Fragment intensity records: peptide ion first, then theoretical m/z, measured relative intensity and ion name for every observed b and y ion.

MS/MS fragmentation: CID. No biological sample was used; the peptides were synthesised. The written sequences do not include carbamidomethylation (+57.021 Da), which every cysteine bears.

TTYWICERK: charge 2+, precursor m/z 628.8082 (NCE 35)
203.103	2	b2
303.214	15	y2
353.189	1	y5 2+
366.166	5	b3
432.257	4	y3
446.229	11	y6 2+
527.761	100	y7 2+
552.245	12	b4
555.755	2	b8 2+
578.284	14	y8 2+
592.287	42	y4
665.329	3	b5
705.371	48	y5
825.360	1	b6
891.451	53	y6
954.403	4	b7
1054.514	18	y7
1110.504	7	b8
1155.562	1	y8

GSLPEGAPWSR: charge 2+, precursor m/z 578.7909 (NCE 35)
175.119	1	y1
258.145	1	b3
262.151	1	y2
308.664	1	y5 2+
337.174	1	y6 2+
355.198	1	b4
401.696	1	y7 2+
448.230	1	y3
450.222	100	y8 2+
484.240	2	b5
506.764	11	y9 2+
541.262	1	b6
545.283	15	y4
550.280	1	y10 2+
612.299	7	b7
616.320	2	y5
673.342	6	y6
709.352	1	b8
802.384	2	y7
895.431	1	b9
899.437	17	y8
982.463	1	b10
1012.521	1	y9
1099.553	1	y10

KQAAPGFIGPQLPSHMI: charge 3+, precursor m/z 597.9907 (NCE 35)
200.121	1	b4 2+
244.120	1	y4 2+
257.161	1	b2
263.142	2	y2
277.158	1	b6 2+
292.647	6	y5 2+
328.198	2	b3
349.189	3	y6 2+
350.692	4	b7 2+
399.235	24	b4
400.201	7	y3
407.235	12	b8 2+
413.218	2	y7 2+
435.745	28	b9 2+
461.744	57	y8 2+
484.272	4	b10 2+
487.233	3	y4
490.255	47	y9 2+
496.288	2	b5
546.797	21	y10 2+
548.301	30	b11 2+
553.309	10	b6
584.286	100	y5
604.843	15	b12 2+
620.331	1	y11 2+
653.369	3	b13 2+
696.885	2	b14 2+
697.368	48	y13 2+
697.370	48	y6
700.378	31	b7
732.887	3	y14 2+
765.415	13	b15 2+
768.406	4	y15 2+
813.462	42	b8
825.429	3	y7
830.935	14	b16 2+
832.435	11	y16 2+
870.483	33	b9
922.482	28	y8
967.536	1	b10
979.503	19	y9
1092.587	1	y10
1095.595	2	b11
1208.679	2	b12
1239.655	1	y11

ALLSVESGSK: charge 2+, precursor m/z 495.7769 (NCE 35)
147.113	1	y1
185.128	29	b2
234.145	1	y2
254.124	1	y5 2+
291.166	4	y3
298.213	23	b3
303.658	1	y6 2+
347.174	1	y7 2+
378.198	9	y4
385.245	12	b4
403.716	37	y8 2+
460.258	3	y9 2+
484.313	9	b5
507.241	28	y5
606.309	24	y6
613.356	5	b6
693.341	78	y7
700.388	3	b7
757.409	1	b8
806.425	100	y8
844.441	3	b9
919.509	1	y9

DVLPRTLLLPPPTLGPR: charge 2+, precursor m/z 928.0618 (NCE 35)
272.172	1	y2
328.187	1	b3
329.193	1	y3
425.239	1	b4
442.277	1	y4
454.782	1	b8 2+
474.287	1	y9 2+
511.324	1	b9 2+
543.325	1	y5
581.341	1	b5
587.371	1	y11 2+
608.377	1	b11 2+
640.378	1	y6
682.388	1	b6
707.427	1	b13 2+
715.946	1	y13 2+
737.430	2	y7
764.472	6	y14 2+
792.480	4	b15 2+
795.472	1	b7
821.014	3	y15 2+
834.483	23	y8
870.548	100	y16 2+
908.556	4	b8
947.567	4	y9
1021.640	12	b9
1060.651	4	y10
1118.693	1	b10
1173.735	3	y11
1215.746	1	b11
1274.783	5	y12
1312.799	1	b12
1413.846	1	b13
1430.884	1	y13
1526.930	1	b14
1527.937	1	y14
1583.952	1	b15
1641.021	1	y15
1681.005	1	b16
1740.089	1	y16